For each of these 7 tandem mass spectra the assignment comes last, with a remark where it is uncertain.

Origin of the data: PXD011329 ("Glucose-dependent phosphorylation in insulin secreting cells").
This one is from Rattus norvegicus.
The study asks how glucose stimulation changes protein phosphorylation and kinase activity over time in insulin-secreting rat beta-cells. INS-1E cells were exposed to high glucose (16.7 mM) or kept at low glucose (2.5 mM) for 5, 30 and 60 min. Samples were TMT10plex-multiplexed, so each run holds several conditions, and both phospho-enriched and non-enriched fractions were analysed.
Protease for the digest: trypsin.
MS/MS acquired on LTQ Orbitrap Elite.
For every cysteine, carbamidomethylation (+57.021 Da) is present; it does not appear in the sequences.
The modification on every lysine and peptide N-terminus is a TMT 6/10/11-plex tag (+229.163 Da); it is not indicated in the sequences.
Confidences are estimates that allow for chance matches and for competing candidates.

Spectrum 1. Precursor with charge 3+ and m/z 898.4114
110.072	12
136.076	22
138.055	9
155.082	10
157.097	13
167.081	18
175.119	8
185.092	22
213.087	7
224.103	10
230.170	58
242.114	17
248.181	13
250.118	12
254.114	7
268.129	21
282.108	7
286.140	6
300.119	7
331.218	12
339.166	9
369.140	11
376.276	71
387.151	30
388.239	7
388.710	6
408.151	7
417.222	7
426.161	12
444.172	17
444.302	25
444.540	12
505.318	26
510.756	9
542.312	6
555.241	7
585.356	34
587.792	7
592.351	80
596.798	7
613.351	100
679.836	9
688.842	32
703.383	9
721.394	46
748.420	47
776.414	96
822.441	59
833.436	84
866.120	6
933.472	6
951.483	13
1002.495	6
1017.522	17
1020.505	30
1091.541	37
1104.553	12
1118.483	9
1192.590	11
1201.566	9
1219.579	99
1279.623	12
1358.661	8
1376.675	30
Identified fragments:
mz,ion
376.276,y1 +K
505.318,y2 +E
592.351,y3 +S
721.394,y4 +E
822.441,y5 +T
951.483,y6 +E
1118.483,y7 +S[Phospho]
331.218,b1 +T
388.239,b2 +G
542.312,b4 +GP
613.351,b5 +A
776.414,b6 +Y
833.436,b7 +G
1017.522,b9 +PS
1104.553,b10 +S
1219.579,b11 +D
703.383,y4-H2O
933.472,y6-H2O
1020.505,y7-H3PO4
510.756,y7-H3PO4 2+
1091.541,y8-H3PO4
1192.590,y9-H3PO4
596.798,y9-H3PO4 2+
1279.623,y10-H3PO4
1376.675,y11-H3PO4
688.842,y11-H3PO4 2+
1201.566,b11-H2O
585.356,a5
748.420,a6
155.082,internal GP
157.097,internal PS-CO
167.081,internal PS-H2O
185.092,internal PS
213.087,internal DP
224.103,internal GPS-H2O
242.114,internal GPS
268.129,internal PST-H2O
282.108,internal SDP-H2O
286.140,internal PST
300.119,internal SDP
387.151,internal PSSD
136.076,imm. Y
230.170,intact tag
Candidates:
  TGGPAYGPSSDPSTAS[Phospho]ETESEK | 99%
Formula: C104[13C]8H176N25[15N]2O47P
Theoretical neutral mass: 2692.2159 Da
Precursor error: -1.3 ppm
Explained intensity: 86%

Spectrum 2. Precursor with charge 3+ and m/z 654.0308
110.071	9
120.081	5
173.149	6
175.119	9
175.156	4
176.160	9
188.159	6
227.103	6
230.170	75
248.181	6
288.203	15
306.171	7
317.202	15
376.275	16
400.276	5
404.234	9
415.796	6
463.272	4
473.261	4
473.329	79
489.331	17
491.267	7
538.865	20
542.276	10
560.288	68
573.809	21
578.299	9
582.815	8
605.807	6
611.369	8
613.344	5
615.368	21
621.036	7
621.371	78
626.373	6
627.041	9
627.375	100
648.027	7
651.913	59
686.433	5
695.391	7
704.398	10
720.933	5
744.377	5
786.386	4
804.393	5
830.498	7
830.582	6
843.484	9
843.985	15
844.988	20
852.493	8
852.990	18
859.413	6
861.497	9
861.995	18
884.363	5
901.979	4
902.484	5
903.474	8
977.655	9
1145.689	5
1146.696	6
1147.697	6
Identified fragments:
mz,ion
376.275,y1 +K
473.329,y2 +P
830.582,y3 +K
415.796,y3 2+
977.655,y4 +F
489.331,y4 2+
538.865,y5 2+ +V
651.913,y7 2+ +PE
317.202,b1 +S
404.234,b2 +S
491.267,b3 +S
884.363,b6 +S[Phospho]PE
744.377,b9 2+ +VFK
473.261,b3-H2O
560.288,b4-H3PO4
786.386,b6-H3PO4
695.391,b9-H3PO4 2+
463.272,a3
621.371,precursor-H3PO4 3+
648.027,precursor-H2O 3+
227.103,internal PE
830.498,internal PEVFK
120.081,imm. F
230.170,intact tag
Candidates:
  SSSS[Phospho]PEVFKPK | 98%
Formula: C77[13C]12H146N16[15N]3O27P
Theoretical neutral mass: 1959.0687 Da
Precursor error: +1.0 ppm
Explained intensity: 54%
Protein: Probable JmjC domain-containing histone demethylation protein 2C (Jmjd1c, A0A8I5ZN85)
Residues: 637-647

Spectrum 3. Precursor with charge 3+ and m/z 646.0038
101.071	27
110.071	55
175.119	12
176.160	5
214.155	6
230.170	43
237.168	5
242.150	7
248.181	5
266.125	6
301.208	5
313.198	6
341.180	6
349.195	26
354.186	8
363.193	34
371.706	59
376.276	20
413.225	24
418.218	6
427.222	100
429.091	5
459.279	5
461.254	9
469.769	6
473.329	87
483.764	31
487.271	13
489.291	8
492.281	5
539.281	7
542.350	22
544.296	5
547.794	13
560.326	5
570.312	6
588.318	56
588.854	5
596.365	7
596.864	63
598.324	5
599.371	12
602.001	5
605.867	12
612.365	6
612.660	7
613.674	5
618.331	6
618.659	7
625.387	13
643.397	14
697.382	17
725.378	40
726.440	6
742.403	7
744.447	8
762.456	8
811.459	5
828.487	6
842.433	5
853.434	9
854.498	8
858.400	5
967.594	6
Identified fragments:
mz,ion
376.276,y1 +K
473.329,y2 +P
237.168,y2 2+
487.271,b3 +EGA
588.318,b4 +T
725.378,b5 +H
363.193,b5 2+
853.434,b6 +Q
427.222,b6 2+
483.764,b7 2+ +L
547.794,b8 2+ +Q
542.350,y3-H3PO4
643.397,y4-H3PO4
744.447,y5-H3PO4
570.312,b4-H2O
354.186,b5-H2O 2+
418.218,b6-H2O 2+
539.281,b8-NH3 2+
459.279,a3
560.326,a4
697.382,a5
214.155,internal QL-CO
242.150,internal QL
266.125,internal HQ
101.071,imm. Q
110.071,imm. H
230.170,intact tag
Candidates:
  EGATHQLQTTS[Phospho]PK | 98%
Formula: C74[13C]8H137N20[15N]2O29P
Theoretical neutral mass: 1934.9869 Da
Precursor error: +1.4 ppm
Explained intensity: 62%

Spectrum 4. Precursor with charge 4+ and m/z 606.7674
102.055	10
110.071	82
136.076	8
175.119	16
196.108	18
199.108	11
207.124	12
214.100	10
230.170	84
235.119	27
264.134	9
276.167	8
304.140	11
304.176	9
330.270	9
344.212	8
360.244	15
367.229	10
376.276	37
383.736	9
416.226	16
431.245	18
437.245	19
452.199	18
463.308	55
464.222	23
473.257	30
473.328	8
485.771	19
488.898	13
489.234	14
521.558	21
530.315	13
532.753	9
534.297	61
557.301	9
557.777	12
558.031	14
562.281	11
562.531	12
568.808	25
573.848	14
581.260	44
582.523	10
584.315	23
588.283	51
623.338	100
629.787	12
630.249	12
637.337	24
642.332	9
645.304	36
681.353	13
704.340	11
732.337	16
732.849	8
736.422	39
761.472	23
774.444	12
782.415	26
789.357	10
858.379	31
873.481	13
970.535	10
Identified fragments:
mz,ion
376.276,y1 +K
463.308,y2 +S
623.338,y3 +C
736.422,y4 +L
873.481,y5 +H
437.245,y5 2+
970.535,y6 +P
485.771,y6 2+
534.297,y7 2+ +P
344.212,b2 +GG
473.257,b3 +E
588.283,b4 +D
645.304,b5 +G
732.337,b6 +S
789.357,b7 +G
568.808,y8-H3PO4 2+
637.337,y9-H3PO4 2+
858.379,b8-H3PO4
630.249,b11-H3PO4 2+
704.340,a6
207.124,internal PH-CO
235.119,internal PH
102.055,imm. E
110.071,imm. H
230.170,intact tag
Candidates:
  GGEDGSGS[Phospho]PHS[Phospho]PPHLCSK | 99%
Formula: C89[13C]8H154N26[15N]2O38P2S
Theoretical neutral mass: 2423.0384 Da
Precursor error: +0.9 ppm
Explained intensity: 60%

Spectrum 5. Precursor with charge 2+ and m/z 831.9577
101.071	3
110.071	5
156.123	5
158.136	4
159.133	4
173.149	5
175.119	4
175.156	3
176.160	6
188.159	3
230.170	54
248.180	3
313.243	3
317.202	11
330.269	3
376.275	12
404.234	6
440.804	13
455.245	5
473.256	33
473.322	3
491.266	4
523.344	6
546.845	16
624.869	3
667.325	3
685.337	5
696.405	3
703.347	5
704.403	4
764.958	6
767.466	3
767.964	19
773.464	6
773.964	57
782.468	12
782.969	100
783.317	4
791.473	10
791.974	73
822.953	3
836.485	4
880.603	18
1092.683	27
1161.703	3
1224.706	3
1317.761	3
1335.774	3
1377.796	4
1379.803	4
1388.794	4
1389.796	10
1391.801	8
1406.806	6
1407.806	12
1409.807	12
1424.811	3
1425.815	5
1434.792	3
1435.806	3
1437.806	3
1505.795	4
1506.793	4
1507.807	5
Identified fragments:
mz,ion
376.275,y1 +K
523.344,y2 +F
880.603,y3 +K
1092.683,y5 +PD
546.845,y5 2+
317.202,b1 +S
404.234,b2 +S
783.317,b5 +S[Phospho]PD
1161.703,y6-H3PO4
624.869,y7-H3PO4 2+
473.256,b3-H3PO4
685.337,b5-H3PO4
782.969,precursor-H3PO4 2+
822.953,precursor-H2O 2+
230.170,intact tag
Candidates:
  SSS[Phospho]PDKFK | 99%
Formula: C63[13C]12H123N13[15N]3O23P
Theoretical neutral mass: 1661.8998 Da
Precursor error: +0.6 ppm
Explained intensity: 44%

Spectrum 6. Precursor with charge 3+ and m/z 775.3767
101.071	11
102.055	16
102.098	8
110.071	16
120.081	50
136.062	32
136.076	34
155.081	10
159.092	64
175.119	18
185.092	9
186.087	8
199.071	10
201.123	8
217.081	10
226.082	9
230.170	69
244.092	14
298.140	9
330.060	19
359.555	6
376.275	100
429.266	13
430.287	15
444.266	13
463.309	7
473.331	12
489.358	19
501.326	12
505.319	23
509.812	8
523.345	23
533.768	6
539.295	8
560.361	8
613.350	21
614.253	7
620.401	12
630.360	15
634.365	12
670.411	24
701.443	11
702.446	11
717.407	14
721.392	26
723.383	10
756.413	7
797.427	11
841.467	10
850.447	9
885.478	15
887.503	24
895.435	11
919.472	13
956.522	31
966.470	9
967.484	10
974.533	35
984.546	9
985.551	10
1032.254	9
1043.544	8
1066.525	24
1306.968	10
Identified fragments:
mz,ion
376.275,y1 +K
505.319,y2 +E
634.365,y3 +E
721.392,y4 +S
850.447,y5 +E
430.287,b2 +SL
501.326,b3 +A
630.360,b4 +E
717.407,b5 +S
887.503,b7 +GL
974.533,b8 +S
919.472,y6-H3PO4
1066.525,y7-H3PO4
533.768,y7-H3PO4 2+
756.413,b6-H2O
956.522,b8-H2O
473.331,a3
199.071,internal ES-H2O
201.123,internal LS
217.081,internal ES
102.055,imm. E
120.081,imm. F
159.092,imm. W
230.170,intact tag
Candidates:
  SLAESGLSWFS[Phospho]ESEEK | 98%
Formula: C94[13C]8H157N20[15N]2O37P
Theoretical neutral mass: 2323.1027 Da
Precursor error: +2.4 ppm
Explained intensity: 54%

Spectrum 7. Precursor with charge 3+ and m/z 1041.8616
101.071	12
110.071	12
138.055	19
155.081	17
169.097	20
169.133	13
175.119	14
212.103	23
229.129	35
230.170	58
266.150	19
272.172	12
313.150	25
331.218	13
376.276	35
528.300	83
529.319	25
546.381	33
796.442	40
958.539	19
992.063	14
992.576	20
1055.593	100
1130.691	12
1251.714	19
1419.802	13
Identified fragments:
mz,ion
376.276,y1 +K
546.381,y3 +GI
958.539,y7
1055.593,y8 +P
528.300,y8 2+
1251.714,y10 +PV
1419.802,y12 +PA
331.218,b1 +T
529.319,b3 +PT
796.442,b6-H3PO4
155.081,internal PG
169.097,internal PA
212.103,internal PN
266.150,internal PAP
313.150,internal PNT
101.071,imm. Q
230.170,intact tag
Candidates:
  TPTPST[Phospho]PGDTQPNTPAPVPPAEDGIK | 40%
  TPTPS[Phospho]TPGDTQPNTPAPVPPAEDGIK | 35%
Same sequence; the site is what is uncertain.